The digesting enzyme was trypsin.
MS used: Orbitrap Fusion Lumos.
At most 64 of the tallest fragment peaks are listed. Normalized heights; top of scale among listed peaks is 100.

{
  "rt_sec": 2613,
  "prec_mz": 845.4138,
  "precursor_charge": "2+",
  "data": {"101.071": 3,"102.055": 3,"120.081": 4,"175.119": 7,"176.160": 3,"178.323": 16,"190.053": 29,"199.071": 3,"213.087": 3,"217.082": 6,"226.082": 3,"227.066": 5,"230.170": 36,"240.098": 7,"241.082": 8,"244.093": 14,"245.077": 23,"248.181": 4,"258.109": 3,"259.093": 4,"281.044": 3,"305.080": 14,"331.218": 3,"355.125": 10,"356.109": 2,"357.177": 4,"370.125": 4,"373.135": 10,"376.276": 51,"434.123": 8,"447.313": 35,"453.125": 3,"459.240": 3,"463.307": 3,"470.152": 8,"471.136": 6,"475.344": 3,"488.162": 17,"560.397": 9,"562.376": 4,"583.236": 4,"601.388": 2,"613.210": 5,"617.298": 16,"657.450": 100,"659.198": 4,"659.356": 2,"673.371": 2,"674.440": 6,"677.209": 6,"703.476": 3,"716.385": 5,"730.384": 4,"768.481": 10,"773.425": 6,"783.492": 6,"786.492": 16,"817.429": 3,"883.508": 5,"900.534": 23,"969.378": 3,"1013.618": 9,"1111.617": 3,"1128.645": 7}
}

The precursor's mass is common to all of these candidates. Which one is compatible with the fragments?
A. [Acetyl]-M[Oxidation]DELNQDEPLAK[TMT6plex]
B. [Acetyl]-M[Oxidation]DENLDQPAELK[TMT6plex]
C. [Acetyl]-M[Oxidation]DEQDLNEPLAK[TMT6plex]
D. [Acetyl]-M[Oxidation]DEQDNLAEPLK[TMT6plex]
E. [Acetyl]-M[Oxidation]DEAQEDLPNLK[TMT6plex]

[Acetyl]-M[Oxidation]DEQDLNEPLAK[TMT6plex] (C). b and y ions matched: 8 for A, 5 for B, 12 for C, 8 for D and 4 for E.

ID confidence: 99%
Assigned peaks:
101.071	immonium Q
102.055	immonium E
190.053	b1
217.082	int(DE-CO)
227.066	int(DE-H2O)
230.170	intact tag
240.098	int(EQ-H2O)
241.082	b2-CH4SO
244.093	int(QD)
245.077	int(DE)
258.109	int(EQ)
305.080	b2
355.125	int(DEQ-H2O)
357.177	int(QDL)
370.125	b3-CH4SO
373.135	int(DEQ)
376.276	y1
434.123	b3
447.313	y2
488.162	int(DEQD)
560.397	y3
613.210	b5-CH4SO
657.450	y4
659.198	b5-H2O
677.209	b5
768.481	y5-H2O
786.492	y5
883.508	y6-NH3
900.534	y6
969.378	b8-CH4SO
1013.618	y7
1111.617	y8-NH3
1128.645	y8